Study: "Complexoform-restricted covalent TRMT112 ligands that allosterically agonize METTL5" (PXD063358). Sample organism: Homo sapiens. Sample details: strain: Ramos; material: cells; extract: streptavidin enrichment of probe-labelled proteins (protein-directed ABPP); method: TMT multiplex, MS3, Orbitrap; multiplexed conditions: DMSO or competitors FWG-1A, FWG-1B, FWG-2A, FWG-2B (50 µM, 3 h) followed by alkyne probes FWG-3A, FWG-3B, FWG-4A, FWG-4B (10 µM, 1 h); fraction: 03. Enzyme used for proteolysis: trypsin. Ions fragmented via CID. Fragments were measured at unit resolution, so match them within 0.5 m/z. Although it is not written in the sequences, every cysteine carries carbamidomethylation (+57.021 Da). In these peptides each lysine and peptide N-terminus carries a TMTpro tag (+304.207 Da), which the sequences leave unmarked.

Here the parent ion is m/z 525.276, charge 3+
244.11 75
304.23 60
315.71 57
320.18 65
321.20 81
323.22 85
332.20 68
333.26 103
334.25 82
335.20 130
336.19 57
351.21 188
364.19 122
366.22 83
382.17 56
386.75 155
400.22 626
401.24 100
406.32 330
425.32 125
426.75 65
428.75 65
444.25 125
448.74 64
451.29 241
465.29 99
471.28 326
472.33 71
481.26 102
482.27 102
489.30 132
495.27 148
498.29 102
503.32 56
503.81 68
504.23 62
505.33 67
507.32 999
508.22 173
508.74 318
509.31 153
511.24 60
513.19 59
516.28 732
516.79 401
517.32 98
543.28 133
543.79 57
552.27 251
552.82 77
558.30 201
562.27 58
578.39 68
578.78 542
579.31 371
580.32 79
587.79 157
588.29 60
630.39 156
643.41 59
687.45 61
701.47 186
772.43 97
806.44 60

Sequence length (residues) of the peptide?
Peptide length = 12 residues.

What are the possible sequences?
{"DPLAADESAPQR": 0.99}

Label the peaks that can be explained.
400.22 y3; 471.28 y4; 558.30 y5; 687.45 y6; 630.39 b3; 701.47 b4; 772.43 b5; 444.25 b6²⁺; 508.74 b7²⁺; 552.27 b8²⁺; 587.79 b9²⁺; 543.28 b8-H2O²⁺; 578.78 b9-H2O²⁺; 489.30 a2; 401.24 y3+i; 472.33 y4+i

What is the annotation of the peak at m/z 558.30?
Identity of m/z 558.30: y5 - the last 5 residues (SAPQR), charge 1+.

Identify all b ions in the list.
b3, b4, b5, b6, b7, b8 and b9.